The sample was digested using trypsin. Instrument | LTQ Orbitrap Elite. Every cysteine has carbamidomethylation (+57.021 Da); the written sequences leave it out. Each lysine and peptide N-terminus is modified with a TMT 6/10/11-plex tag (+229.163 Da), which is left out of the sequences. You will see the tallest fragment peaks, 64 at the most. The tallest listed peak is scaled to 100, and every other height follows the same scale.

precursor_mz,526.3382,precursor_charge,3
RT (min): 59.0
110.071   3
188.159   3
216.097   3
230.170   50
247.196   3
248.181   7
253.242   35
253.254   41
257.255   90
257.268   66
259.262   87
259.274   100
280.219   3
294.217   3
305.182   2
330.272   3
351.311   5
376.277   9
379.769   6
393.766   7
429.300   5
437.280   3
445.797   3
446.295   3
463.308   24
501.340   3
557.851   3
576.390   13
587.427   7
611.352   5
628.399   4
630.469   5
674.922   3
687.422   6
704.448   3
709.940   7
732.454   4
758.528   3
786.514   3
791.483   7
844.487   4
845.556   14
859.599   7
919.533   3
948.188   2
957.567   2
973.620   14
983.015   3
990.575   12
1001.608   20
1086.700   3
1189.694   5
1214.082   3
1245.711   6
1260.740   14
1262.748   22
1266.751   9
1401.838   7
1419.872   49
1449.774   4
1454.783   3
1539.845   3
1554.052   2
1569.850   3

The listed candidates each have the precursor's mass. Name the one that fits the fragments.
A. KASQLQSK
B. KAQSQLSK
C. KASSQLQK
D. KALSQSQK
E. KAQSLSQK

B

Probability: 0.99
Matched peaks: intact tag (230.170), b1++ (294.217), y1 (376.277), b3++ (393.766), b4++ (437.280), y2 (463.308), b6++ (557.851), y3 (576.390), b1 (587.427), a2 (630.469), y4-NH3 (687.422), y4 (704.448), a3 (758.528), b3 (786.514), y5 (791.483), y6 (919.533), a5 (973.620), y7 (990.575), b5 (1001.608)